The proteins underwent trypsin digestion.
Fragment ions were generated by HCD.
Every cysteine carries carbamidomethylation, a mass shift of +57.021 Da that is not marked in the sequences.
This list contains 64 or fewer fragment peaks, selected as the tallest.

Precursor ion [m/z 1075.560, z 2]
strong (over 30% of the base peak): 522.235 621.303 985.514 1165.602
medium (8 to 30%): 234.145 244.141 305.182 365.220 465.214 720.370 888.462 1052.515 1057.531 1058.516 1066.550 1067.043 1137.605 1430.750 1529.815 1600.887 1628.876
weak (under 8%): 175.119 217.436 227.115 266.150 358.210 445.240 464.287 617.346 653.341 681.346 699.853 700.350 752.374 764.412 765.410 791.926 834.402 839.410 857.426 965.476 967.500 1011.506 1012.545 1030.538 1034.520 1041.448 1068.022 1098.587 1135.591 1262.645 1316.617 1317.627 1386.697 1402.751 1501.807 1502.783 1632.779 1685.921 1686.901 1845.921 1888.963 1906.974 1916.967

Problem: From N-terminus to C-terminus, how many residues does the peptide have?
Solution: Peptide length = 20 residues.

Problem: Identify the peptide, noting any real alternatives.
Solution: SRPYLFSNSLPPAVVGCASK (0.99)

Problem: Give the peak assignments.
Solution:
| m/z | ion |
|---|---|
| 234.145 | y2 |
| 305.182 | y3 |
| 465.214 | y4 |
| 522.235 | y5 |
| 621.303 | y6 |
| 720.370 | y7 |
| 888.462 | y9 |
| 985.514 | y10 |
| 1098.587 | y11 |
| 1386.697 | y14 |
| 1906.974 | y18 |
| 244.141 | b2 |
| 617.346 | b5 |
| 764.412 | b6 |
| 965.476 | b8 |
| 1052.515 | b9 |
| 1165.602 | b10 |
| 1262.645 | b11 |
| 1430.750 | b13 |
| 1529.815 | b14 |
| 765.410 | b14++ |
| 1628.876 | b15 |
| 1685.921 | b16 |
| 1845.921 | b17 |
| 1916.967 | b18 |
| 967.500 | y10-H2O |
| 1888.963 | y18-H2O |
| 227.115 | b2-NH3 |
| 1034.520 | b9-H2O |
| 1137.605 | a10 |
| 1402.751 | a13 |
| 1600.887 | a15 |
| 1066.550 | prec-H2O++ |
| 1067.043 | prec-NH3++ |
| 266.150 | internal PPA |
| 365.220 | internal PPAV |
| 464.287 | internal PPAVV |

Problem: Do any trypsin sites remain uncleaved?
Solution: None.